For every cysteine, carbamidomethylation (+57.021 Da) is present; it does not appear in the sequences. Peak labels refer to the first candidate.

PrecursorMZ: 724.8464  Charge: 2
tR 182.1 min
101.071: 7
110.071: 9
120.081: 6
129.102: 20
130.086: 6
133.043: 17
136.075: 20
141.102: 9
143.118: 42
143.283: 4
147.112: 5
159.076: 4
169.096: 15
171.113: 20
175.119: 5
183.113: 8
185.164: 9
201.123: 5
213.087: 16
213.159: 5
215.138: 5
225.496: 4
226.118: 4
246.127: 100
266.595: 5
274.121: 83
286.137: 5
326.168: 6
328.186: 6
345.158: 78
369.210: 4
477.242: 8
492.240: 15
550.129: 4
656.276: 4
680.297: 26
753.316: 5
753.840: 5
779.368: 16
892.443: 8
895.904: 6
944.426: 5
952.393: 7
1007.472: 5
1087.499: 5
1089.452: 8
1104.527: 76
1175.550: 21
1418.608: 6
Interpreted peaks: a2 at 246.127, b2 at 274.121, b3 at 345.158, y11 at 1104.527, y7 at 680.297, y12 at 1175.550, y1-H2O at 129.102, a1 at 133.043, y8 at 779.368, int PD at 213.087, y5 at 492.240, int AP at 169.096, int AP-CO at 141.102, int LV-CO at 185.164, y9 at 892.443, int PDL at 326.168, int DLV at 328.186, y1-NH3 at 130.086, y10 at 1007.472, y1 at 147.112, y11-NH3 at 1087.499, int LV at 213.159
Best match: CLAPDLVGMGNSSK, 99%
PTMs: only the fixed ones
Calculated mass: 1447.6799 Da
Bonds covered: 8 of 13
Protein match: AB hydrolase-1 domain-containing protein (TRIADDRAFT_64295, B3S950)
Protein positions: 71-84
Observed mass: 1447.678 Da
Looks chimeric with: GIDPATLSSELHGTSDDASGSR, charge 3, m/z 725.01; its peaks: b2 at 171.113, y1 at 175.119, b3 at 286.137, y5 at 477.242, y10 at 952.393, y11 at 1089.452, y14 at 1418.608

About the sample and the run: The sample analysed here came from Trichoplax sp. H2. Sample conditions: material: whole animals. Digestion protease: trypsin. Fragment spectra were generated by HCD and measured on Q Exactive.